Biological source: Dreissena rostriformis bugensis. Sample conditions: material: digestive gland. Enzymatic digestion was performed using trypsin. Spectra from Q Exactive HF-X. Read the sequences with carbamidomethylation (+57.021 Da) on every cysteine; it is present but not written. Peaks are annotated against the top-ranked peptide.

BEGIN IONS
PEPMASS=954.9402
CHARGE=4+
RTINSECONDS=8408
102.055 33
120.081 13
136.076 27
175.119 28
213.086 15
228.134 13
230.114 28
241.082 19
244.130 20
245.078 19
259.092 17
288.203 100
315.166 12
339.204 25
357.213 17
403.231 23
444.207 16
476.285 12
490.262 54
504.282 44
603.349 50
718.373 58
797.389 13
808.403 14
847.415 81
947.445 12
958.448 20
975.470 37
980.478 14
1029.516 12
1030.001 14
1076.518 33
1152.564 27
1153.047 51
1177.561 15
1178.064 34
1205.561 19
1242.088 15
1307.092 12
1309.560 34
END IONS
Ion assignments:
- 102.055: Imm-E
- 120.081: Imm-F
- 136.076: Imm-Y
- 175.119: y1
- 228.134: internal NI
- 230.114: internal TQ
- 241.082: internal EE-H2O
- 244.130: b2
- 245.078: internal DE
- 259.092: internal EE
- 288.203: y2
- 339.204: b3-H2O
- 357.213: b3
- 403.231: y3
- 444.207: internal VTEN
- 476.285: a4
- 490.262: y4
- 504.282: b4
- 603.349: y5
- 718.373: y6
- 847.415: y7
- 958.448: y8-NH3
- 975.470: y8
- 1029.516: b18-H2O(2+)
- 1030.001: b18-NH3(2+)
- 1076.518: y9
- 1177.561: b20(2+)
- 1178.064: b20(2+) M+1
- 1205.561: y10
- 1242.088: b21(2+)
Peptide call: DKLFPYVTENIESHLTSTYDEEETQEDISDLR - highly likely, 90%
Elemental formula: C165H250N40O64
Theoretical neutral mass: 3815.7538 Da
Precursor error: -5.8 ppm
Share of listed intensity explained: 81%
Bonds covered: 15 of 31
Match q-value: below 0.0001
Source protein: Enolase-phosphatase E1 (DPMN_088339, A0A9D4QWB2)
Observed mass: 3815.732 Da
Order taken from the database: D1-K2, P5-D20